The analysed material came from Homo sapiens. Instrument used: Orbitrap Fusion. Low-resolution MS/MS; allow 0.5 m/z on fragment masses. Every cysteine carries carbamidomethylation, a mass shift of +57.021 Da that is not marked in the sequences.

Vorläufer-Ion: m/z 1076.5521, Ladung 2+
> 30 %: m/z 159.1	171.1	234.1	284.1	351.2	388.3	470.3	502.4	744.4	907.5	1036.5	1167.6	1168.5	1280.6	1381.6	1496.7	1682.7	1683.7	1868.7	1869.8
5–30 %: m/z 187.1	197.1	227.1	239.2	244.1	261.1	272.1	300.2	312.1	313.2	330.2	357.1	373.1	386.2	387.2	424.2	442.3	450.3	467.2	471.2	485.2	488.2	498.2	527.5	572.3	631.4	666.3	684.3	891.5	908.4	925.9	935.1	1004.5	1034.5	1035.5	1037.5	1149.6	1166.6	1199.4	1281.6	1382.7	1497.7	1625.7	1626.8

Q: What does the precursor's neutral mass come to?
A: Taking the proton mass 1.00728 off the m/z and then multiplying by 2 gives 2151.090 Da.

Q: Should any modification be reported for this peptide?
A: Yes, a heavy SILAC label on K17 and a heavy SILAC label on K18.

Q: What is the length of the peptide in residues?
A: It contains 18 residues.

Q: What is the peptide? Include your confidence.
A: {"GIIWGEDTLMEYLENPK(+8.01)K(+8.01)": "99%"}

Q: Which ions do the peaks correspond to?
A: 159.1 imm(W), 171.1 b(2), 284.1 b(3), 388.3 y(3), 442.3 a(4), 470.3 b(4), 485.2 y(4)-NH3, 502.4 y(4), 631.4 y(5), 744.4 y(6), 907.5 y(7), 908.4 y(7) iso1, 925.9 y(15)-H2O++, 935.1 y(15)++, 1036.5 y(8), 1037.5 y(8) iso1, 1149.6 y(9)-H2O, 1167.6 y(9), 1168.5 y(9) iso1, 1280.6 y(10), 1281.6 y(10) iso1, 1381.6 y(11), 1382.7 y(11) iso1, 1496.7 y(12), 1497.7 y(12) iso1, 1625.7 y(13), 1626.8 y(13) iso1, 1682.7 y(14), 1683.7 y(14) iso1, 1868.7 y(15), 1869.8 y(15) iso1